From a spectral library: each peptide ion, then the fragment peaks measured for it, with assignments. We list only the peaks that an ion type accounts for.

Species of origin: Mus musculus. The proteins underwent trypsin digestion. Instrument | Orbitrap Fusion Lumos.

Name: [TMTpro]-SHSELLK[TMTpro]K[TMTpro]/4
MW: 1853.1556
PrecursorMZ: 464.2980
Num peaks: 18
110.072 100 immonium H
217.083 8 internal SE
265.158 40 b2++
299.668 26 b3-H2O++
305.216 30 whole tag
308.674 36 b3++
364.191 22 b4-H2O++
364.254 9 a1
373.197 29 b4++
392.249 46 b1
442.318 26 y2++
451.323 44 y1
498.861 17 y3++
501.314 7 a2
529.308 12 b2
555.406 8 y4++
663.439 9 y6++
745.388 7 b4
Reliability: confident, 99%

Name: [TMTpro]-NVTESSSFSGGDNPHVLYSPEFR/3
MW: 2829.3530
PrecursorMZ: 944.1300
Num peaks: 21
110.072 34 immonium H
120.081 55 immonium F
175.120 39 y1
209.139 18 internal HV-CO
235.120 72 internal PH
237.137 19 internal HV
322.189 73 y2
419.260 41 b1
518.332 50 b2
548.285 33 y4
619.376 23 b3
635.318 20 y5
748.419 32 b4
798.386 39 y6
835.444 20 b5
911.458 100 y7
922.493 21 b6
992.512 26 y8-H2O
1010.539 61 y8
1244.659 31 y10
1245.670 33 y10 13C
Reliability: confident, 99%

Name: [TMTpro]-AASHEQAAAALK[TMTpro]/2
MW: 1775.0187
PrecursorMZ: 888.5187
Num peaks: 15
376.253 59 b1
447.292 48 b2
451.322 80 y1
534.327 63 b3
564.410 39 y2
635.442 52 y3
706.491 33 y4
777.506 37 y5
800.426 100 b5
848.554 31 y6
928.494 62 b6
999.520 67 b7
1070.569 75 b8
1141.602 75 b9
1212.648 43 b10
Reliability: confident, 99%